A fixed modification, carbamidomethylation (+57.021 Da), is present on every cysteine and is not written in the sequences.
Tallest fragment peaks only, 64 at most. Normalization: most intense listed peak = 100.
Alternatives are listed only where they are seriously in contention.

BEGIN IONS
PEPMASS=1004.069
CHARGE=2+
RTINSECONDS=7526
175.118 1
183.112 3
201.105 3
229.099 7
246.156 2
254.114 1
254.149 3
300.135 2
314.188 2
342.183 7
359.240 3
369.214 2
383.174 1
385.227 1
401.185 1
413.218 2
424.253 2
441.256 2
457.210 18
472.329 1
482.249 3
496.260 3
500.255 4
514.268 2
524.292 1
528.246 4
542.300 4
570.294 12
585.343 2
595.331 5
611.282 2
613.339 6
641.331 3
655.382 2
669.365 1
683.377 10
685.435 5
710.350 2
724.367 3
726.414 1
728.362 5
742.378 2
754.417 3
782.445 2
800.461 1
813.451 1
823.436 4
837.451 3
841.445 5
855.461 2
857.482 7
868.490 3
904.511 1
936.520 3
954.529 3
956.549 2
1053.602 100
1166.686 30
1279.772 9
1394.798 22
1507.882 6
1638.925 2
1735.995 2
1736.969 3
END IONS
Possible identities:
* VTAPMIDILPVGDAAAIIAR, firm
Calculated monoisotopic mass: 2006.1234 Da | Bonds covered: 14 of 19 | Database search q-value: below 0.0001
Annotated peaks:
y1: 175.118
b2-H2O: 183.112
int. PM-CO: 201.105
int. PM: 229.099
y2: 246.156
b3-H2O: 254.149
int. APM: 300.135
int. PMI: 342.183
y3: 359.240
b4: 369.214
int. TAPM: 401.185
int. APMI: 413.218
int. PMID: 457.210
b5: 500.255
int. PMIDI: 570.294
a6: 585.343
b6-H2O: 595.331
b6: 613.339
int. PMIDIL: 683.377
y7: 685.435
b7-H2O: 710.350
b7: 728.362
y8-H2O: 782.445
y8: 800.461
a8: 813.451
b8-H2O: 823.436
b8: 841.445
y9: 857.482
y17(2+): 868.490
b9-H2O: 936.520
b9: 954.529
y10: 956.549
y11: 1053.602
y12: 1166.686
y13: 1279.772
y14: 1394.798
y15: 1507.882
y16: 1638.925

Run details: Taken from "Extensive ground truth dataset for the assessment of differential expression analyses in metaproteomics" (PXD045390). Proteins were proteolysed with trypsin. How were the spectra acquired? On Orbitrap Exploris 480, using HCD.